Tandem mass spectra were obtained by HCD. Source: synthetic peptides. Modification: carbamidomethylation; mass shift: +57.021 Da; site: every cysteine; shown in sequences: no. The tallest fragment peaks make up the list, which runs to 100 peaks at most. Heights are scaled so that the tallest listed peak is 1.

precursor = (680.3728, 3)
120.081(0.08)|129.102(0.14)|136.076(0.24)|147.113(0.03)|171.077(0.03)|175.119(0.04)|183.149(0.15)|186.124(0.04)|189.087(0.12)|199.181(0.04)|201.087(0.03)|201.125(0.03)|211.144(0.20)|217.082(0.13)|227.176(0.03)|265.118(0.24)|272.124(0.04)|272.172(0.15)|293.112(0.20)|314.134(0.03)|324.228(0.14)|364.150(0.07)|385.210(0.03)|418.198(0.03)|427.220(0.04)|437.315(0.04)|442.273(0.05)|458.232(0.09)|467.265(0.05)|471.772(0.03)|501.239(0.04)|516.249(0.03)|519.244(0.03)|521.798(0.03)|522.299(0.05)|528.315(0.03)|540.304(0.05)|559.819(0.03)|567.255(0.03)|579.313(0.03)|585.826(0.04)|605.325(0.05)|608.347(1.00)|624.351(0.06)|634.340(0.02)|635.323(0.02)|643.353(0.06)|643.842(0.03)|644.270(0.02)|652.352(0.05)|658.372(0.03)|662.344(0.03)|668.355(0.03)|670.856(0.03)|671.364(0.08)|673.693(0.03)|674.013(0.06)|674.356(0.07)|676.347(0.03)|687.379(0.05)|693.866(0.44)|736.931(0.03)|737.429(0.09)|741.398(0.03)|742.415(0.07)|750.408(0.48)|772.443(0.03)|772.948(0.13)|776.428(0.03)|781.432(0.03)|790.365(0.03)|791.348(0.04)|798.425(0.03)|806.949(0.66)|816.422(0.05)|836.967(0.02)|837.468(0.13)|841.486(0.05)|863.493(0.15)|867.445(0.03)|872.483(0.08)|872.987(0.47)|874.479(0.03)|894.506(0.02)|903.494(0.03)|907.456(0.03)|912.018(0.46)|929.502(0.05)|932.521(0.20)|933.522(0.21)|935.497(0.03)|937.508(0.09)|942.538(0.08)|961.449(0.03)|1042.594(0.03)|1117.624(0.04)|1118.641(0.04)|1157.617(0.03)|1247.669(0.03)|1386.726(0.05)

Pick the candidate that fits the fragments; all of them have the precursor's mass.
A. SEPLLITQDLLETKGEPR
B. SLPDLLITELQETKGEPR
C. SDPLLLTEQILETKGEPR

A. Matched b and y ions per candidate: 20 for A, 6 for B and 9 for C.

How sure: very high
Annotated peaks: 175.119 = y1, 189.087 = a2, 217.082 = b2, 272.172 = y2, 314.134 = b3, 324.228 = internal PLL, 427.220 = b4, 437.315 = internal PLLI, 458.232 = y4, 521.798 = y9++, 540.304 = b5, 579.313 = y10++, 608.347 = y16+++, 634.340 = y11-H2O++, 687.379 = y6, 693.866 = y12++, 741.398 = y13-H2O++, 750.408 = y13++, 806.949 = y14++, 816.422 = y7, 863.493 = y15++, 912.018 = y16++, 929.502 = y8, 1042.594 = y9, 1157.617 = y10, 1386.726 = y12